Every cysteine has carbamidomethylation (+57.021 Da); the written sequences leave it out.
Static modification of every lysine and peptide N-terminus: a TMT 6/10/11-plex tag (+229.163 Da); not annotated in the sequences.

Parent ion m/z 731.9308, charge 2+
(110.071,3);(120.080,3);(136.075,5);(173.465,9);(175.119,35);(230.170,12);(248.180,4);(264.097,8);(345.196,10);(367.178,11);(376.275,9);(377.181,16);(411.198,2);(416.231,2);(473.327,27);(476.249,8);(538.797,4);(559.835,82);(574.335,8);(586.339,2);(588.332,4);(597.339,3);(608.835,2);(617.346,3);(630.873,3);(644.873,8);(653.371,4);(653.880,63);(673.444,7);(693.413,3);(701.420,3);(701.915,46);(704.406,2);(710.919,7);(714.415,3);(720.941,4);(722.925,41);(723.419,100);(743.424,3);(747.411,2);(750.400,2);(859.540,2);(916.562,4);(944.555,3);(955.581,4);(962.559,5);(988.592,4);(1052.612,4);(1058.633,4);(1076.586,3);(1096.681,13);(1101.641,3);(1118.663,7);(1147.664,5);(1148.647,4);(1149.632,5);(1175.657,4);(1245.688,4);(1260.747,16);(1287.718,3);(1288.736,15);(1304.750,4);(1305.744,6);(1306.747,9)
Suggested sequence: no confident match
Measured neutral mass: 1461.847 Da

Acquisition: The material is from Thermochaetoides thermophila. Sample conditions: strain: CGMCC 3.17990; material: mycelium; medium: CCM medium; time: 3 days growth; temperature: 30, 50 and 55 °C mixed in one TMT set; fraction: 2. The proteins had been digested by trypsin. Which instrument and fragmentation? Q Exactive Plus and HCD.